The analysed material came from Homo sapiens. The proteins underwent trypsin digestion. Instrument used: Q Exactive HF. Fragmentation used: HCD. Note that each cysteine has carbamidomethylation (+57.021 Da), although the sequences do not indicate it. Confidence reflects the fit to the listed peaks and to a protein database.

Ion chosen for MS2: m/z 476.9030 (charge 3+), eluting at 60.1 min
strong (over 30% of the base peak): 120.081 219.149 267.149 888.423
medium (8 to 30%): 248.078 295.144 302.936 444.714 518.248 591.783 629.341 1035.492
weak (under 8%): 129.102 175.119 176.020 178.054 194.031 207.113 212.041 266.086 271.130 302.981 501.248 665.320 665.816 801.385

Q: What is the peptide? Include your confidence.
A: VFFFSGDKYYR (prob. 99%)

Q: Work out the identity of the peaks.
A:
imm F 120.08
y1+ 175.12
a2+ 219.15
internal-FF-CO 267.15
internal-FF 295.14
y7++ 444.71
y3+ 501.25
y8++ 518.25
y9++ 591.78
y4+ 629.34
y10++ 665.32
y10++ isotope 665.82
y6+ 801.39
y7+ 888.42
y8+ 1035.49

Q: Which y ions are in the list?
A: y1, y3, y4, y6, y7, y8, y9 and y10.

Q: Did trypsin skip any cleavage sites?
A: It contains 1, located after K8.

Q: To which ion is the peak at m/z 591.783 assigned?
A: The identity of the m/z 591.783 peak is y9++: the last 9 residues (FFSGDKYYR), charge 2+.

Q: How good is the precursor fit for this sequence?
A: Theory gives m/z 476.9031; the error is then -0.2 ppm.